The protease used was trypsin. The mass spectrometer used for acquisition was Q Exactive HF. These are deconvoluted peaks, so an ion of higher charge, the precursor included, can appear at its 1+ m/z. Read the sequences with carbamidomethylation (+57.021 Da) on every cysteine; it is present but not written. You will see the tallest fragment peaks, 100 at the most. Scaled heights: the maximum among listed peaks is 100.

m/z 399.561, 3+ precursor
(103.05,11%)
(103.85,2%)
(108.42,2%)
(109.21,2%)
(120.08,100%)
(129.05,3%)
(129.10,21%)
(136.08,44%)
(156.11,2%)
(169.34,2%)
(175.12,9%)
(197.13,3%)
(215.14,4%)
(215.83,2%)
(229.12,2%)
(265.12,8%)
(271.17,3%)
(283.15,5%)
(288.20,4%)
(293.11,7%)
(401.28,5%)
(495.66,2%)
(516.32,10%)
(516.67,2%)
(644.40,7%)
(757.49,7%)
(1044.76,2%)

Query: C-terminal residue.
R, that is, arginine.

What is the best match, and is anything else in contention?
FYEIKDILR
Match probability: 0.99

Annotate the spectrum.
| m/z | ion |
|---|---|
| 120.08 | immonium F |
| 136.08 | immonium Y |
| 175.12 | y1 |
| 229.12 | int DI |
| 265.12 | int YE-CO |
| 271.17 | y2-NH3 |
| 283.15 | a2 |
| 288.20 | y2 |
| 293.11 | int YE |
| 401.28 | y3 |
| 516.32 | y4 |
| 644.40 | y5 |
| 757.49 | y6 |

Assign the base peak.
That peak, m/z 120.08, is immonium F: the immonium ion of phenylalanine.